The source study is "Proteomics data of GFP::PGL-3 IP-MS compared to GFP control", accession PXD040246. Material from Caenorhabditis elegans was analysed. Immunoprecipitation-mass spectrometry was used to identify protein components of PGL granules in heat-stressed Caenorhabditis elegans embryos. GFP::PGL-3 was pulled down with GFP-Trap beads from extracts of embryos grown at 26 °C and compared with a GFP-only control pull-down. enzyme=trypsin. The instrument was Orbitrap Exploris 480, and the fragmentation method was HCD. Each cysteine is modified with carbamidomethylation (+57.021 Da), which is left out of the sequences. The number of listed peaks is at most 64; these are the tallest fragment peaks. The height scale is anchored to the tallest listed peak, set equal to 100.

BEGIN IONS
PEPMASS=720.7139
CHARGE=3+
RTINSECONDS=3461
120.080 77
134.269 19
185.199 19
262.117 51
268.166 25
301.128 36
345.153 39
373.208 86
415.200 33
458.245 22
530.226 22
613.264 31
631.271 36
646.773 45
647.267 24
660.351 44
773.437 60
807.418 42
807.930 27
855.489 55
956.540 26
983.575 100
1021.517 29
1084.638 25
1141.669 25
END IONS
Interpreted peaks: y3 +PEK 373.208 | y6 +SSL 660.351 | y7 +L 773.437 | y9 +PL 983.575 | y10 +T 1084.638 | y15++ 807.418 | b2 +FN 262.117 | b3-H2O 345.153 | b4-H2O 458.245 | PGL internal 268.166 | PGLM(ox) internal 415.200 | PGLM(ox)D internal 530.226 | PGLM(ox)DT internal 631.271 | imm(F) 120.080
Suggested sequence: FNTIAPGLM(ox)DTPLLSSLPEK 90%
PTMs: oxidation on M9; Monoisotopic mass: 2159.1184 Da; Mass error: +0.7 ppm; Matched intensity: 66%; Taxon: Caenorhabditis elegans